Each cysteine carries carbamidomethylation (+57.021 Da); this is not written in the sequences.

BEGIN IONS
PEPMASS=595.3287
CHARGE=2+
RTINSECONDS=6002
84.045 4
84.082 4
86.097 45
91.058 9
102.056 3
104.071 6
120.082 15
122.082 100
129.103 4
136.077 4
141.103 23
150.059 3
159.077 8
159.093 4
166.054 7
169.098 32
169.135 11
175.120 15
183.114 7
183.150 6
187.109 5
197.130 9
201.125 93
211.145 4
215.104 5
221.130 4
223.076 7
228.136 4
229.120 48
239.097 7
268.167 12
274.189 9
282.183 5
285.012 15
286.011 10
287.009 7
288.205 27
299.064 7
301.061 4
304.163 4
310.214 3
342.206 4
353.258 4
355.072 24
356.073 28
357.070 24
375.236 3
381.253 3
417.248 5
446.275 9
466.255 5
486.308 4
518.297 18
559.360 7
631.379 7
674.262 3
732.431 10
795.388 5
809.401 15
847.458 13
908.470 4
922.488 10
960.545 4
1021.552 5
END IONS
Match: DLLDTLTIER as its M+1 isotope
P(correct): 90%
Other candidates: nothing close
Chemical formula: C51H89N13O19 | Explained intensity: 34% | Measured neutral mass: 1188.643 Da (M+1 peak) | Order not fixed by the main ion series: D1-L2
Fragment annotation: 84.045 = Imm-E-H2O, 86.097 = Imm-L/I, 102.056 = Imm-E, 175.120 = y1, 201.125 = a2, 229.120 = b2, 304.163 = y2, 342.206 = b3, 417.248 = y3, 518.297 = y4, 631.379 = y5, 732.431 = y6, 847.458 = y7, 960.545 = y8
Another precursor seems to contribute: APVLGYWDIR (2+), giving 169.098 = b2, 268.167 = b3, 288.205 = y2, 381.253 = b4, 809.401 = y6, 922.488 = y7, 1021.552 = y8

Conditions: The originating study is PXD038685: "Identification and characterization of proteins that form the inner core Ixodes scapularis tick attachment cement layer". The study covers Ixodes scapularis and Oryctolagus cuniculus. Conditions of this sample: extract: urea protein extract, trypsin digest. The digestion used trypsin. Spectrometer: Q Exactive HF.